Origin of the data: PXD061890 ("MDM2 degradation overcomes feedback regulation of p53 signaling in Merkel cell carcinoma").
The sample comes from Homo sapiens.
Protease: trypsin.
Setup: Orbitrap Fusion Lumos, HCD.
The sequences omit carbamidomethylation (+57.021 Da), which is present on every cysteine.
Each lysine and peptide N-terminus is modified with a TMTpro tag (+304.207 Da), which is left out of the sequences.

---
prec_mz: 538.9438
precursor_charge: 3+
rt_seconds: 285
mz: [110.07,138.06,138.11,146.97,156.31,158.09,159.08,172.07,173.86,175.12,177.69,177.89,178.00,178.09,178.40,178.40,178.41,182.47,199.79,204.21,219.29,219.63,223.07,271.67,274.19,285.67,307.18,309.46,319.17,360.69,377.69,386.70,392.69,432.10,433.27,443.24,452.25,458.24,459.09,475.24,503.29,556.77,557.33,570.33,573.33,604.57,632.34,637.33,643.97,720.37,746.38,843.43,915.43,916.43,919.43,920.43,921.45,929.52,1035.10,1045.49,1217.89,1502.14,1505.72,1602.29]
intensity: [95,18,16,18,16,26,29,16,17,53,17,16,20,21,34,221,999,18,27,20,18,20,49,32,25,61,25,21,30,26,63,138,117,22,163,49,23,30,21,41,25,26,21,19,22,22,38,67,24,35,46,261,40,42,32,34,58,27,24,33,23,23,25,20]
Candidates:
1. QHSDPNEQVTR: 99%
Molecular formula: C60[13C]7H108N20[15N]2O24
Matched intensity: 29%
Neutral mass: 1613.810 Da
Stretches of unproven order: S3-D4, Q8-T10
Identified fragments:
immonium H	110.07
y1-NH3	158.09
y1	175.12
b2++	285.67
b4-H2O++	377.69
b4++	386.70
b1	433.27
y4	503.29
b7++	556.77
b2	570.33
y5	632.34
y6	746.38
y7	843.43
y9	1045.49